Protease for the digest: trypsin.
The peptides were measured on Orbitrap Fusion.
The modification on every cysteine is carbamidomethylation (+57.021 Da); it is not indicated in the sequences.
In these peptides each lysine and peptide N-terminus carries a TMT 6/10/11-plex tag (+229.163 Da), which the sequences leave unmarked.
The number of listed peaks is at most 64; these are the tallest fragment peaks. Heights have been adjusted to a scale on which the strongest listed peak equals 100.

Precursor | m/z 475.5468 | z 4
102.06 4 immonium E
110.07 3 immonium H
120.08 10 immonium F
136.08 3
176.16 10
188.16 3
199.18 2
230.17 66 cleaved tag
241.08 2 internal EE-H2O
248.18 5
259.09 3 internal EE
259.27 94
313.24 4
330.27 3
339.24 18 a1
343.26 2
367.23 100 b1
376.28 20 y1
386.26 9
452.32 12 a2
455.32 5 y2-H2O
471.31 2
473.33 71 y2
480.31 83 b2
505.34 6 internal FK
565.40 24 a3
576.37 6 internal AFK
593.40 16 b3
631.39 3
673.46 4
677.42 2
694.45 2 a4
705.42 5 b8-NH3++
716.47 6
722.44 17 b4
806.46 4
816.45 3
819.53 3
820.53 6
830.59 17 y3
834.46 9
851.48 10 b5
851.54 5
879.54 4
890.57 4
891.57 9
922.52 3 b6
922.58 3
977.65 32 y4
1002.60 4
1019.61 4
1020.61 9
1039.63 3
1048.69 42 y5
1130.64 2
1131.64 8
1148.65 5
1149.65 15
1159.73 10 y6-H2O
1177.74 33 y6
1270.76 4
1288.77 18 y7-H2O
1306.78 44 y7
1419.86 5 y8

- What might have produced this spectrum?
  {"HLIEEAFKPK": "very strong"}